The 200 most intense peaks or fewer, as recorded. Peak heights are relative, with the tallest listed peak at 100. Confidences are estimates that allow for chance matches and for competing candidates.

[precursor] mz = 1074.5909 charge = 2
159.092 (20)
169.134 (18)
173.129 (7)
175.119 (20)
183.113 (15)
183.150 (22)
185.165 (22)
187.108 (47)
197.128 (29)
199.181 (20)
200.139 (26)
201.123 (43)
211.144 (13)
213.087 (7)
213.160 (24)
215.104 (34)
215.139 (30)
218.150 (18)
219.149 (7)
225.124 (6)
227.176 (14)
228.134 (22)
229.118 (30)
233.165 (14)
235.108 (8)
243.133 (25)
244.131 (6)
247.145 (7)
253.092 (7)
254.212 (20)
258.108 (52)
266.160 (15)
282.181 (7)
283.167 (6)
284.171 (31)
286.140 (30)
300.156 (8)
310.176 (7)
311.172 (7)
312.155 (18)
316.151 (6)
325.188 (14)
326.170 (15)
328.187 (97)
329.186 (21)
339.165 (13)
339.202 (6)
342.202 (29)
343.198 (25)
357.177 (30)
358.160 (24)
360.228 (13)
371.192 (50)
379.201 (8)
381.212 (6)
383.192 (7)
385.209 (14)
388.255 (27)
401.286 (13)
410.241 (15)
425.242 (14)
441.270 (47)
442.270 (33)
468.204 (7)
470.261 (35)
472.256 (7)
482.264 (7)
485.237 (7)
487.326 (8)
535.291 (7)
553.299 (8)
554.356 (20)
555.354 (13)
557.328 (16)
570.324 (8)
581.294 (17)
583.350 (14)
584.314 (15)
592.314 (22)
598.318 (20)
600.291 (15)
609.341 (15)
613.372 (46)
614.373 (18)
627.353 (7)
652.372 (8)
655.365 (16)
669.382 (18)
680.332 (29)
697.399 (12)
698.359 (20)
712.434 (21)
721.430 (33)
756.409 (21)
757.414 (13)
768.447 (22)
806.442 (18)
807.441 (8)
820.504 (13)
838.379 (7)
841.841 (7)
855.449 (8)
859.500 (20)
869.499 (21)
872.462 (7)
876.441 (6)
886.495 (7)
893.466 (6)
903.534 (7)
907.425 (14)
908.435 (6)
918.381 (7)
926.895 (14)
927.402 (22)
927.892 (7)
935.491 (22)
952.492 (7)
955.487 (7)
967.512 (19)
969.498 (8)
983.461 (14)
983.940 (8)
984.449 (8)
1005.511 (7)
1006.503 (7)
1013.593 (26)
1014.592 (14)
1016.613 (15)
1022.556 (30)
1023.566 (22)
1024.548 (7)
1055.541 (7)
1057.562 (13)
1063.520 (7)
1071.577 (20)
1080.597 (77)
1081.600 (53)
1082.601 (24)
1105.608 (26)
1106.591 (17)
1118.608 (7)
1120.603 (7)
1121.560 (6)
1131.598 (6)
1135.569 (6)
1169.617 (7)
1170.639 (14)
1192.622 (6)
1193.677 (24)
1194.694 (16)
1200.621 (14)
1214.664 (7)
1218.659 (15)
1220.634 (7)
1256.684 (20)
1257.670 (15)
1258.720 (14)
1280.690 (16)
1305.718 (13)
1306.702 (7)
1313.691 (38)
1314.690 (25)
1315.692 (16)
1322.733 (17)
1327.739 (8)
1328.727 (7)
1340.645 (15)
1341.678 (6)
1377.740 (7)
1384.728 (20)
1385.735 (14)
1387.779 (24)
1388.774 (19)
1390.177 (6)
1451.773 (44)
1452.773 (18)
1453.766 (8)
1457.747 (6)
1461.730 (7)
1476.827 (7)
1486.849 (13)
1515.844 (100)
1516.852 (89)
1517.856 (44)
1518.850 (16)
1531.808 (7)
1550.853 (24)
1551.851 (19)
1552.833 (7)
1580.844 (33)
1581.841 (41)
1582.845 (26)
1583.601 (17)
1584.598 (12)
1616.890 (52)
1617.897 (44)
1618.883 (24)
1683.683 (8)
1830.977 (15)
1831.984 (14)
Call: ALGENLVEELLM(+15.99)VSFVGIAK
Confidence: 50%
Lower-ranked matches: ALGENLVEELLM(+15.99)VSFVGLAK, probability 50%
The I/L forms fit the peaks equally well.
Neutral mass: 2147.167 Da
Explained peaks (top candidate): y10 = 1080.597, y10 13C = 1081.600, b4 = 371.192, y13 = 1451.773, y2-NH3 = 201.123, y7 = 721.430, y4 = 388.255, y2-H2O = 200.139, a4 = 343.198, y13-CH4SO = 1387.779, y10 13C2 = 1082.601, y11 = 1193.677, y14 = 1550.853, b6 = 598.318, y13-CH4SO 13C = 1388.774, y9 = 967.512, y14 13C = 1551.851, y13 13C = 1452.773, y2 = 218.150, b6-NH3 = 581.294, y12 = 1322.733, y10-CH4SO = 1016.613, y12-NH3 = 1305.718, y8 = 820.504, y14-CH4SO = 1486.849, b7 = 697.399, y5 = 487.326, y13 13C2 = 1453.766, a6 = 570.324, b5-NH3 = 468.204, y9-CH4SO = 903.534, b5 = 485.237, b9 = 955.487

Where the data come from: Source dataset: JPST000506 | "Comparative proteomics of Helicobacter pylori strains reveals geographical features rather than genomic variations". The sample: organism: Helicobacter pylori. Protease: trypsin.